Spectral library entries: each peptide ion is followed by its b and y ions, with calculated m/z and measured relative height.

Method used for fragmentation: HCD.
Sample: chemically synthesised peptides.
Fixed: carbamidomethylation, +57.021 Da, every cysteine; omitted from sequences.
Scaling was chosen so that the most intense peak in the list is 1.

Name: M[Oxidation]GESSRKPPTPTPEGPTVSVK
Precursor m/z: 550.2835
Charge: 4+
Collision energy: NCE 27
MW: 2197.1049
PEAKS
	147.113: 0.10 = y1+
	205.064: 0.05 = b2+
	246.181: 0.01 = y2+
	315.695: 0.27 = y6++
	333.213: 0.06 = y3+
	334.107: 0.03 = b3+
	344.205: 0.14 = y7++
	395.529: 0.06 = b11+++
	429.212: 0.42 = b12+++
	432.282: 0.08 = y4+
	445.213: 0.01 = b8++
	457.253: 1.00 = y9++
	461.563: 0.06 = b13+++
	493.740: 0.03 = b9++
	504.577: 0.16 = b14+++
	523.584: 0.09 = b15+++
	533.329: 0.14 = y5+
	544.264: 0.15 = b10++
	556.303: 0.02 = y11++
	592.790: 0.03 = b11++
	630.382: 0.30 = y6+
	643.314: 0.76 = b12++
	655.354: 0.02 = y13++
	684.364: 0.08 = y20+++
	687.404: 0.53 = y7+
	756.362: 0.23 = b14++
	784.872: 0.25 = b15++
	792.367: 0.01 = b7+
	816.446: 0.17 = y8+
	883.923: 0.02 = b17++
	913.499: 0.56 = y9+
	1014.547: 0.02 = y10+
$$$$

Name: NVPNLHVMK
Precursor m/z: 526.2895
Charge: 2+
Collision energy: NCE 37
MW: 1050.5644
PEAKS
	147.113: 0.19 = y1+
	214.119: 0.26 = b2+
	278.153: 0.13 = y2+
	311.171: 0.02 = b3+
	371.207: 0.01 = y6++
	377.222: 0.11 = y3+
	419.734: 0.47 = y7++
	514.281: 0.27 = y4+
	627.365: 0.18 = y5+
	741.408: 0.23 = y6+
	838.460: 1.00 = y7+
$$$$

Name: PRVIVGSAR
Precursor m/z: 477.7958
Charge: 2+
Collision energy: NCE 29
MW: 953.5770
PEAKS
	175.119: 0.71 = y1+
	246.156: 0.06 = y2+
	254.161: 0.50 = b2+
	353.230: 0.03 = b3+
	390.210: 0.19 = y4+
	429.269: 0.19 = y8++
	466.314: 0.09 = b4+
	489.278: 0.28 = y5+
	565.382: 0.18 = b5+
	602.362: 0.37 = y6+
	622.404: 0.10 = b6+
	701.430: 1.00 = y7+
	780.473: 0.41 = b8+
$$$$

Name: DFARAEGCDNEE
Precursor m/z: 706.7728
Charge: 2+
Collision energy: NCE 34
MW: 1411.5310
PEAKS
	148.060: 0.93 = y1+
	263.103: 0.46 = b2+
	277.103: 0.13 = y2+
	334.140: 0.09 = b3+
	454.190: 0.05 = b8++
	490.241: 0.52 = b4+
	511.703: 0.06 = b9++
	561.278: 0.28 = b5+
	633.246: 0.35 = b11++
	690.321: 1.00 = b6+
	723.225: 0.03 = y6+
	747.342: 0.43 = b7+
	907.373: 0.49 = b8+
	1022.400: 0.79 = b9+
	1079.406: 0.08 = y9+
	1136.443: 0.42 = b10+
	1150.443: 0.10 = y10+
	1265.485: 0.08 = b11+
$$$$

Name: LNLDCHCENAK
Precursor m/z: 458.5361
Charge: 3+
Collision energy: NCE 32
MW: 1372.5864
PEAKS
	147.113: 1.00 = y1+
	218.150: 0.17 = y2+
	228.134: 0.63 = b2+
	332.193: 0.16 = y3+
	379.666: 0.19 = y6++
	456.245: 0.09 = b4+
	459.681: 0.78 = y7++
	461.235: 0.12 = y4+
	517.195: 0.55 = y8++
	573.737: 0.83 = y9++
	578.729: 0.24 = b9++
	621.266: 0.37 = y5+
	630.758: 0.72 = y10++
	758.325: 0.25 = y6+
	918.356: 0.11 = y7+
	1033.383: 0.16 = y8+
$$$$

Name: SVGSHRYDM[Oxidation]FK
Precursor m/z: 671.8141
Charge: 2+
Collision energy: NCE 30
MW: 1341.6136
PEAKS
	147.113: 0.35 = y1+
	187.108: 0.16 = b2+
	294.181: 0.42 = y2+
	441.217: 0.40 = y3+
	451.709: 0.14 = b8++
	525.227: 0.59 = b9++
	578.764: 0.78 = y9++
	598.761: 0.29 = b10++
	902.411: 1.00 = b8+
	1049.447: 0.14 = b9+
	1156.520: 0.42 = y9+
	1196.515: 0.11 = b10+
$$$$

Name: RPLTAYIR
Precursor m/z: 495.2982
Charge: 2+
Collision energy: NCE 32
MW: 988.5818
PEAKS
	175.119: 0.65 = y1+
	254.161: 0.02 = b2+
	288.203: 0.02 = y2+
	351.700: 0.02 = b6++
	408.242: 0.05 = b7++
	417.248: 0.14 = y7++
	451.266: 0.03 = y3+
	468.293: 0.03 = b4+
	522.303: 0.08 = y4+
	539.330: 0.19 = b5+
	623.351: 0.14 = y5+
	702.393: 0.51 = b6+
	736.435: 0.12 = y6+
	815.477: 0.34 = b7+
	833.488: 1.00 = y7+
$$$$

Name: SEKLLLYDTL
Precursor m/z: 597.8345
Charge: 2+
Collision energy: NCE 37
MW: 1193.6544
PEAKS
	132.102: 0.67 = y1+
	217.082: 0.85 = b2+
	233.150: 0.97 = y2+
	345.177: 0.22 = b3+
	458.261: 1.00 = b4+
	554.318: 0.06 = y9++
	571.345: 0.96 = b5+
	684.429: 0.50 = b6+
	962.519: 0.08 = b8+
	978.587: 0.06 = y8+
$$$$

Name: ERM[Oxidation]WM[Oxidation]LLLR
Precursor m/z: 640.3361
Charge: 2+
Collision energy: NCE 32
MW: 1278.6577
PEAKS
	175.119: 1.00 = y1+
	286.151: 0.15 = b2+
	288.203: 0.19 = y2+
	401.287: 0.11 = y3+
	514.371: 0.15 = y4+
	575.815: 0.45 = y8++
	847.486: 0.08 = y6+
	992.469: 0.13 = b7+
	1105.553: 0.12 = b8+
$$$$